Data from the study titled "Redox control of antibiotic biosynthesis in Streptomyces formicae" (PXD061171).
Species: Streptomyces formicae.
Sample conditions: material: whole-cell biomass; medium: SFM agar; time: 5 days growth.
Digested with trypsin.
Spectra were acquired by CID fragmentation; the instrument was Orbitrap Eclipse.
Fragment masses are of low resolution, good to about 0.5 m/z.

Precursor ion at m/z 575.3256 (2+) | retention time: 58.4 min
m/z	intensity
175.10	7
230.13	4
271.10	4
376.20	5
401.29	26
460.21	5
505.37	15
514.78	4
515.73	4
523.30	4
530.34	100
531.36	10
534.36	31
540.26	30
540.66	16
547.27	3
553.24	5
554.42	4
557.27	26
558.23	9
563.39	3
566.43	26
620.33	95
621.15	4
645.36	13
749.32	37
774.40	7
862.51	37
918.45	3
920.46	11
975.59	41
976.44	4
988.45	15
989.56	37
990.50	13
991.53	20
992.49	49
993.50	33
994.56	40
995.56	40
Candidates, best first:
1. (tmtpro)-AEDELLR	0.99
Formula: C43[13C]7H85N11[15N]2O17; Calculated monoisotopic mass: 1148.6362 Da; Bonds covered: 6 of 6; Source protein: Uncharacterized protein (KY5_2807, A0A291Q8L1); Organism: Streptomyces formicae; Order taken from the database: none
Assignments:
175.10	7	y1
230.13	4	n/a
271.10	4	y2-NH3
376.20	5	b1
401.29	26	y3
460.21	5	n/a
505.37	15	b2
514.78	4	n/a
515.73	4	n/a
523.30	4	n/a
530.34	100	y4
531.36	10	y4+i
534.36	31	n/a
540.26	30	n/a
540.66	16	n/a
547.27	3	n/a
553.24	5	n/a
554.42	4	n/a
557.27	26	n/a
558.23	9	n/a
563.39	3	n/a
566.43	26	precursor-H2O^2
620.33	95	b3
621.15	4	b3+i
645.36	13	y5
749.32	37	b4
774.40	7	y6
862.51	37	b5
918.45	3	n/a
920.46	11	n/a
975.59	41	b6
976.44	4	b6+i
988.45	15	n/a
989.56	37	n/a
990.50	13	n/a
991.53	20	n/a
992.49	49	n/a
993.50	33	n/a
994.56	40	n/a
995.56	40	n/a